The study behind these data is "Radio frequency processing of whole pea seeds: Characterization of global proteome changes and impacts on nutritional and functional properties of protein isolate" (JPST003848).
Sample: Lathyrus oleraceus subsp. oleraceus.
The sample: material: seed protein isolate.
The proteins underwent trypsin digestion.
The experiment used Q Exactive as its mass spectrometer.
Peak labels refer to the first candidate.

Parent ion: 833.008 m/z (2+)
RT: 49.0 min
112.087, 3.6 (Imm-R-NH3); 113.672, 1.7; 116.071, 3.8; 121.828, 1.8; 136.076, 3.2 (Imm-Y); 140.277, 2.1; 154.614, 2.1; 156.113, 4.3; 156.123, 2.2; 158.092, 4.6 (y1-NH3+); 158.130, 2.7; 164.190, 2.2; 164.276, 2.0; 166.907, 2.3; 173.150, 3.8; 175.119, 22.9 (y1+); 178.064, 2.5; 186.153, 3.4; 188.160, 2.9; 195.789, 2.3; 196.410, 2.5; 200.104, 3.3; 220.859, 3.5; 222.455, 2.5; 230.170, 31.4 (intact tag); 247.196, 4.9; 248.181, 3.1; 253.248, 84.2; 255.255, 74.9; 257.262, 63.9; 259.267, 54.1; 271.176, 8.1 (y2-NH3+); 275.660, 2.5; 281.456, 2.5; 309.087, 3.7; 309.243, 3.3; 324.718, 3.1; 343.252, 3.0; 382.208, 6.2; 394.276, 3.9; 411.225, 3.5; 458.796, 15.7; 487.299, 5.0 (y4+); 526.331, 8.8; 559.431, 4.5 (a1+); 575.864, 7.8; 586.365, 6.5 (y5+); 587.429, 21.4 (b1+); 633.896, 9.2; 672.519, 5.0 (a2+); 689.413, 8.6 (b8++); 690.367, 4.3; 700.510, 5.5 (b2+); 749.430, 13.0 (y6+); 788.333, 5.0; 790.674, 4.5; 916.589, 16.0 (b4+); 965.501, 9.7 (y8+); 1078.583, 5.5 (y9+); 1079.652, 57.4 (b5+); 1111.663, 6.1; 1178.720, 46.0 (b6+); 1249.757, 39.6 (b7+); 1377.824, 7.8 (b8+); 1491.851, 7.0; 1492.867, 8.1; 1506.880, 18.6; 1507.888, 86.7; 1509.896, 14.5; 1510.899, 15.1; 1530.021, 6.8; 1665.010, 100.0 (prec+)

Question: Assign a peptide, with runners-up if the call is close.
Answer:
#1 (tmt)-K(tmt)ISEYVAQLR - almost certain, 99%